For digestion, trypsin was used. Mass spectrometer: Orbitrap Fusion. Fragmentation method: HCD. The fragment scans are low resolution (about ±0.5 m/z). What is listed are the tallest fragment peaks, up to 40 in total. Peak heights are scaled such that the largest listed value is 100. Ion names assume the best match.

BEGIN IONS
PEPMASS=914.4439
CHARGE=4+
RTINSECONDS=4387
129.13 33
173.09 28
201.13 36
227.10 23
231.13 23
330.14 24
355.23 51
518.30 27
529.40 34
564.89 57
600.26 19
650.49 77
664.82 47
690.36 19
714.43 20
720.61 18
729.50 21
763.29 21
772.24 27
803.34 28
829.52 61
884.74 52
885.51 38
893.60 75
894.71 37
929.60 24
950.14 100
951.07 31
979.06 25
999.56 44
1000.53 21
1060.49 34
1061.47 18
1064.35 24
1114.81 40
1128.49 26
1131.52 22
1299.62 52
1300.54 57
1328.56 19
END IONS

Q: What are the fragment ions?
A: 518.30: y4, 690.36: y6, 803.34: y7, 1060.49: y10, 1131.52: y11, 1299.62: y13, 650.49: y13^2, 893.60: y17^2, 950.14: y18^2, 1064.35: y20^2, 1114.81: y21^2, 201.13: b2, 1128.49: b10, 564.89: b10^2, 1328.56: b12, 664.82: b12^2, 714.43: b13^2, 173.09: a2, 1300.54: a12, 829.52: b15^2 or y16^2, 999.56: b18^2 or y19^2, 1061.47: y10 isotope

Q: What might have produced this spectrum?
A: AEPEKPPSYEEAVTEVLQDQDPAAAADLGDSKQR
Match confidence: 99%